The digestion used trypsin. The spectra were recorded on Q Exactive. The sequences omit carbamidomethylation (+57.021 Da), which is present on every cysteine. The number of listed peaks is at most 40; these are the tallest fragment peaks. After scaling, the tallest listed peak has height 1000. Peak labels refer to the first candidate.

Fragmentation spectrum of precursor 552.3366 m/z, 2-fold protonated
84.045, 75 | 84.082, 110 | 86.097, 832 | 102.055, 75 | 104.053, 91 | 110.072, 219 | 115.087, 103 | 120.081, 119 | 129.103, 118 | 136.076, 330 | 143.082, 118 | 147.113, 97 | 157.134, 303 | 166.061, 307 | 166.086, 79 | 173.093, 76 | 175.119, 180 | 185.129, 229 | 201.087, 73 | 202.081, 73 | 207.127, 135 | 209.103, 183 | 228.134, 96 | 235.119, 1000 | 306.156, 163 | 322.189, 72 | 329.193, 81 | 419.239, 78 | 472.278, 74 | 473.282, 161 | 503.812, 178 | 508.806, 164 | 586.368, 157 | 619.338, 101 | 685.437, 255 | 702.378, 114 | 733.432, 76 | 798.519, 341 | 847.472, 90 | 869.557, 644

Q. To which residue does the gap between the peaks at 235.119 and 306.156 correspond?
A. The gap amounts to 71.037; the matching residue is alanine (A) at residue mass 71.037.

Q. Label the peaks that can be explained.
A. 175.119 y1 +R, 473.282 y5, 586.368 y6 +I, 685.437 y7 +V, 798.519 y8 +I, 869.557 y9 +A, 503.812 y10(2+) +H, 235.119 b2 +PH, 306.156 b3 +A, 419.239 b4 +I, 207.127 a2, 157.134 int. AI-CO, 185.129 int. AI, 209.103 int. HA, 322.189 int. HAI, 86.097 immonium L/I, 110.072 immonium H

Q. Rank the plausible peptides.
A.
  PHAIVIGALGR (99%)